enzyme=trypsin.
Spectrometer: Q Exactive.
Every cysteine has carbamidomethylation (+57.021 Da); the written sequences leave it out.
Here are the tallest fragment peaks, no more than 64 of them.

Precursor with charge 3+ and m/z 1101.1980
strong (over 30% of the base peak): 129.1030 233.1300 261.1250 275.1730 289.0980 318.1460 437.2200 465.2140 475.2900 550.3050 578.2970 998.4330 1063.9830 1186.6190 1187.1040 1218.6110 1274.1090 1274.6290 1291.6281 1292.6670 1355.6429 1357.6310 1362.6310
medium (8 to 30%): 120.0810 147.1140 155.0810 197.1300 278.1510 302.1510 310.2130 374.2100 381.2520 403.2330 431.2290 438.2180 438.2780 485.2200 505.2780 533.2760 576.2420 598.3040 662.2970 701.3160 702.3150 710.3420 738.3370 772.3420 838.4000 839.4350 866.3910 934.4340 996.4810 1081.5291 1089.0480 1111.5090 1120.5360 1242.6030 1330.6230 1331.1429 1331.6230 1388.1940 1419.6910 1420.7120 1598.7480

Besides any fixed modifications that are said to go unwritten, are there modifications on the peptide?
Modified: yes (oxidation on M24).

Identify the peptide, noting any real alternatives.
FGPYLCQPVIAGLGDDDKPFICTM(+15.99)DSIGAK (very strong)

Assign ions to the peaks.
imm. F 120.08; y1-H2O 129.10; y1 147.11; y3 275.17; b3 302.15; internal-PVI 310.21; internal-GPY 318.15; internal-PYL 374.21; internal-PVIA 381.25; internal-GPYL 431.23; a4 437.22; b4 465.21; y5 475.29; internal-CQPV 485.22; a5 550.31; b5 578.30; internal-PYLCQ 662.30; b6 738.34; y8 838.40; b7 866.39; y9-CH4SO 934.43; y9 998.43; y20++ 1063.98; y10 1111.51; y21++ 1120.54; y23++ 1218.61; b23-H2O++ 1274.11; y12 1355.64; y25++ 1362.63; y14 1598.75

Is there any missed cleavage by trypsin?
No missed cleavages.

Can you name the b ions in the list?
b3, b4, b5, b6 and b7.

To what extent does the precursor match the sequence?
Expected m/z 1101.1908; deviation +6.6 ppm.

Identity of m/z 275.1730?
The peak at m/z 275.1730 comes from y3, that is, the last 3 residues (GAK), charge 1+.